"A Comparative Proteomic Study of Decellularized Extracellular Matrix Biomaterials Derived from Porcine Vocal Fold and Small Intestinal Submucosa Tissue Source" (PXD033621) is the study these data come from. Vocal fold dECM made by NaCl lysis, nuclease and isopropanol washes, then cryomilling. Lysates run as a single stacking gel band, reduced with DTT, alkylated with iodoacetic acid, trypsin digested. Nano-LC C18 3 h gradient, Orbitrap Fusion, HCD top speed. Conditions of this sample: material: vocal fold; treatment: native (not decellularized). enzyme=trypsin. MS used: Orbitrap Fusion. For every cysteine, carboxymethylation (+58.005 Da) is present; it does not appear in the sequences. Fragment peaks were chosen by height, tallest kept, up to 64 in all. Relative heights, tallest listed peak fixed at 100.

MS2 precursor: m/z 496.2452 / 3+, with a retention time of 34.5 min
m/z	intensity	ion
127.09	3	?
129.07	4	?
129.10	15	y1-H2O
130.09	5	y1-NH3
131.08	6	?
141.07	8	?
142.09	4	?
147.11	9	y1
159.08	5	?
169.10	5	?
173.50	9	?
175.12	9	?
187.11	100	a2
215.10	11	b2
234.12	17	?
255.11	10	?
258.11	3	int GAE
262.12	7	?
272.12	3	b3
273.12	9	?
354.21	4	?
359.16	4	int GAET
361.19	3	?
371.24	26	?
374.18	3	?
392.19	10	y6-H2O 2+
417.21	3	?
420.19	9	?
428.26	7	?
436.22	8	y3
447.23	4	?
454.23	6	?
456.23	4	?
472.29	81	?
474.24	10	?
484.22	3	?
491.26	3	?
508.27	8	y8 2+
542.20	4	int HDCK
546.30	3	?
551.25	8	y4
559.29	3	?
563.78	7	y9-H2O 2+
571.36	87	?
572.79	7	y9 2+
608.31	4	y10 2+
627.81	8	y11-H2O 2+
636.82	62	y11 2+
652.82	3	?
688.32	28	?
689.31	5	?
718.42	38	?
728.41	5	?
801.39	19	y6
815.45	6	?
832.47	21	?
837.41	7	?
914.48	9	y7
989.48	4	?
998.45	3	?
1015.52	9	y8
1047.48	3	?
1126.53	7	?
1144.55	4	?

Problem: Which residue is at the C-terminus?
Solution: Residue: lysine (K).

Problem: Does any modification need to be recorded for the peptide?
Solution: Nope.

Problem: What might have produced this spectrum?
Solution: DVGAETLLHDCKK (confidence 99%)

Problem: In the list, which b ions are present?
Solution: b2 and b3.

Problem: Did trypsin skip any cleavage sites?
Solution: 1, namely after K12.

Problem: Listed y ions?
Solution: y1, y3, y4, y6, y7, y8, y9, y10 and y11.

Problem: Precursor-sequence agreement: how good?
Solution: Calculation gives m/z 496.2451, hence an error of +0.3 ppm.